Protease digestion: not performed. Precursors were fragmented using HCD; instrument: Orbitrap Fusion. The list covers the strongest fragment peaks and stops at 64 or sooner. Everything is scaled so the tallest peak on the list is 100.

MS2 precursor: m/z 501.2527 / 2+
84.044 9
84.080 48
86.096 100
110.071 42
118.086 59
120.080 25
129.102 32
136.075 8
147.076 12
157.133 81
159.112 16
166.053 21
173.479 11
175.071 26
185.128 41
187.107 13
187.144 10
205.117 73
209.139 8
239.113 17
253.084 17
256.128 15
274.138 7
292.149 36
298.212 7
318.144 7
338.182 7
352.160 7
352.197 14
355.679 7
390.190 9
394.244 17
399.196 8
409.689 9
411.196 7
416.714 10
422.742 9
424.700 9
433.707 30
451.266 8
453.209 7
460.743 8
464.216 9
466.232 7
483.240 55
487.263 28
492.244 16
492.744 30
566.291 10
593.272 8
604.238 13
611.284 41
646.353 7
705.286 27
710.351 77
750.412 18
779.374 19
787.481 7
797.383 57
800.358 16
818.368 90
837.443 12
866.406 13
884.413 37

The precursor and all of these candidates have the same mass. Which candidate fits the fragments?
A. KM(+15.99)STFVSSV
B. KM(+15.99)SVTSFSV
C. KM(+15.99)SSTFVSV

It is A, KM(+15.99)STFVSSV.

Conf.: firm, 99%
Ions assigned: 118.086: y1, 205.117: y2, 292.149: y3, 464.216: b4, 611.284: b5, 710.351: b6, 355.679: b6(2+), 797.383: b7, 399.196: b7(2+), 884.413: b8, 187.107: y2-H2O, 274.138: y3-H2O, 593.272: b5-H2O, 646.353: b6-CH4SO, 779.374: b7-H2O, 390.190: b7-H2O(2+), 866.406: b8-H2O, 433.707: b8-H2O(2+), 492.244: precursor-H2O(2+), 84.080: imm(K-NH3), 120.080: imm(F)
Another precursor seems to contribute: ALLTHVDSM(+15.99), 2+, precursor 501.75. Ions: 166.053: y1, 185.128: b2, 253.084: y2, 298.212: b3, 604.238: y5, 705.286: y6, 750.412: b7, 818.368: y7, 837.443: b8